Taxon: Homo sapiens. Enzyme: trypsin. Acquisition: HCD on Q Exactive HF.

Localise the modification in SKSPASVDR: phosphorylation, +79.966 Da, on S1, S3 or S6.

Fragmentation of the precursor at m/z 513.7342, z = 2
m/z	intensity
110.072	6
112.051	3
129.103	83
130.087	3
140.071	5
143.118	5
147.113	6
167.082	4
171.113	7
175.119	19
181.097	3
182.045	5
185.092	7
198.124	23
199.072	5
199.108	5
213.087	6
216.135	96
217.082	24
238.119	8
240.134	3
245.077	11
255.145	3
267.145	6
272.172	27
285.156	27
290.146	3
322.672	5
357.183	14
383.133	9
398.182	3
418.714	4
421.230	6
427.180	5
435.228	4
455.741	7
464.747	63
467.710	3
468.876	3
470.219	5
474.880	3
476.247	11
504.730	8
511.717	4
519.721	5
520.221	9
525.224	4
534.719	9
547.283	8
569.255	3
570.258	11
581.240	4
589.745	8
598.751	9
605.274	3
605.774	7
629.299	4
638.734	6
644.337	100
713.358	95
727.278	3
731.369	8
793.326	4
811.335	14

The peptide is SKS[Phospho]PASVDR, with the modification on S3. A fit to b2 at 216.135, y8++ at 470.219 and y7 at 811.335 is obtained with S3 and not with S1. Modification at S3 explains b3 at 383.133, y4 at 476.247 and y6 at 644.337; modification at S6 does not.

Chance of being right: 0.99
Identified fragments:
175.119 → y1
198.124 → b2-H2O
199.108 → b2-NH3
216.135 → b2
285.156 → b3-H3PO4
290.146 → y2
322.672 → y6++
357.183 → y7-H3PO4++
383.133 → b3
421.230 → y8-H3PO4++
464.747 → precursor-H3PO4++
470.219 → y8++
476.247 → y4
504.730 → precursor-H2O++
547.283 → y5
644.337 → y6
713.358 → y7-H3PO4
793.326 → y7-H2O
811.335 → y7